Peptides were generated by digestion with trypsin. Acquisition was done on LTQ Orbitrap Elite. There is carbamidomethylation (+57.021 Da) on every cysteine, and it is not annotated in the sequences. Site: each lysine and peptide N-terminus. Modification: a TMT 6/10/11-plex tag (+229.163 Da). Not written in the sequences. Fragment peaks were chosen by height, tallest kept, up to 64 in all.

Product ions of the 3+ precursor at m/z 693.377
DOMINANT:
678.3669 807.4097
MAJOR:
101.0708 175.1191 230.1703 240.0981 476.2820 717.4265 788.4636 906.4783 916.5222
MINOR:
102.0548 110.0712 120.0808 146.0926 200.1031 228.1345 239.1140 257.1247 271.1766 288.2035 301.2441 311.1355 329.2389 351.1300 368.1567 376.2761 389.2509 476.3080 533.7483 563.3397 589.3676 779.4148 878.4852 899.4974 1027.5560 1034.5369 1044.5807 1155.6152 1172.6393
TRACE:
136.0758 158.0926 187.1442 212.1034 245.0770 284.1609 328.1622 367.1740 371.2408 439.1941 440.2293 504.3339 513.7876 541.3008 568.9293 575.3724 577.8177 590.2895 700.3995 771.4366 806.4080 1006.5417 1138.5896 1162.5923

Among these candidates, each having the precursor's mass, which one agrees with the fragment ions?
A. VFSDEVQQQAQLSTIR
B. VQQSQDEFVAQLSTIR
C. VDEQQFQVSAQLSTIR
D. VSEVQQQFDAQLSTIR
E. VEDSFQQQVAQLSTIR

A. Ion matches (b and y): 18 for A, 8 for B, 8 for C, 8 for D and 9 for E.

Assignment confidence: 99%
Ions assigned: 101.0708 = immonium Q; 102.0548 = immonium E; 120.0808 = immonium F; 158.0926 = y1-17; 175.1191 = y1; 200.1031 = internal QA; 228.1345 = internal VQ; 230.1703 = tag ion; 245.0770 = internal DE; 257.1247 = internal QQ; 271.1766 = y2-17; 288.2035 = y2; 301.2441 = a1; 328.1622 = internal QQA; 329.2389 = b1; 371.2408 = y3-18; 389.2509 = y3; 476.2820 = y4; 476.3080 = b2; 513.7876 = y9-18^2+; 563.3397 = b3; 577.8177 = y10-18^2+; 589.3676 = y5; 678.3669 = b4; 700.3995 = y6-17; 717.4265 = y6; 771.4366 = y7-17; 779.4148 = a5; 788.4636 = y7; 807.4097 = b5; 878.4852 = a6; 899.4974 = y8-17; 906.4783 = b6; 916.5222 = y8; 1006.5417 = a7; 1027.5560 = y9-17; 1034.5369 = b7; 1044.5807 = y9; 1155.6152 = y10-17; 1162.5923 = b8; 1172.6393 = y10